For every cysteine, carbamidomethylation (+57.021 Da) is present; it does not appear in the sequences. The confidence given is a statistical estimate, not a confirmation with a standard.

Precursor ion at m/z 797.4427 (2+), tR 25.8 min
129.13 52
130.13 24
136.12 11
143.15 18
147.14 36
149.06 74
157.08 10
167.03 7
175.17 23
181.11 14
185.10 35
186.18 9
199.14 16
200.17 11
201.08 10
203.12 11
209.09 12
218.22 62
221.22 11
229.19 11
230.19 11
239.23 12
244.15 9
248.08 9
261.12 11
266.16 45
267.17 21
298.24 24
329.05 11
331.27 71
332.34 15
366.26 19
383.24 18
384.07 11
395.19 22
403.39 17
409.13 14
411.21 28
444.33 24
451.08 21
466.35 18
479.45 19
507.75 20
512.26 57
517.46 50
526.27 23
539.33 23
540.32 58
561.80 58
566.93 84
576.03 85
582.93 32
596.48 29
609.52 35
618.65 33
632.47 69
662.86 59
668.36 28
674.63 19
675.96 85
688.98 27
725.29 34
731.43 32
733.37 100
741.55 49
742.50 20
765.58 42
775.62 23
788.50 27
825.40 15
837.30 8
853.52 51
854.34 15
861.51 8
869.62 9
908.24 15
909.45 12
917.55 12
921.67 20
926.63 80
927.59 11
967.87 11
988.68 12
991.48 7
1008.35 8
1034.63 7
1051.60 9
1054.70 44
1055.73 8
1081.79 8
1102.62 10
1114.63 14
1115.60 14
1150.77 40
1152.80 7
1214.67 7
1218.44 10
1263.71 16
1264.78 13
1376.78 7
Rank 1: AAMEHKGQPTVILAK
Match probability: 0.99
Modifications: none; Molecular formula: C70H120N20O20S; Theoretical neutral mass: 1592.8708 Da; Matched intensity: 39%; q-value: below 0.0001; Source protein: Pyruvate dehydrogenase E1 component (aceE, A0R0B0); Residues: 405-419; Taxon: Mycolicibacterium smegmatis; Residues whose order the peaks leave open: M3-E4, P9-T10
Annotated peaks:
- y1, 147.14
- y2, 218.22
- y3, 331.27
- y4, 444.33
- y7, 741.55
- y8, 869.62
- y9, 926.63
- y10, 1054.70
- y11^2, 596.48
- b2, 143.15
- b5, 540.32
- b6, 668.36
- b7, 725.29
- b8, 853.52
- b10, 1051.60
- b11, 1150.77
- b11^2, 576.03
- b12, 1263.71
- b12^2, 632.47
- b13, 1376.78
- y1-H2O, 129.13
- b10-NH3, 1034.63
- a5, 512.26
- parent-H2O^2, 788.50
- y7 13C, 742.50
- b8 13C, 854.34
- y9 13C, 927.59
- y10 13C, 1055.73
- b12 13C, 1264.78

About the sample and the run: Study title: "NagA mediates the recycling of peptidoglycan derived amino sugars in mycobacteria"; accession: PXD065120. The sample originates from Mycolicibacterium smegmatis. Experimental condition: material: whole cells; medium: Middlebrook 7H9; time: mid-exponential phase (OD600 0.8); genotype: wild type. Proteolysis: trypsin. The data come from Orbitrap Fusion. Fragment tolerance: 0.5 m/z.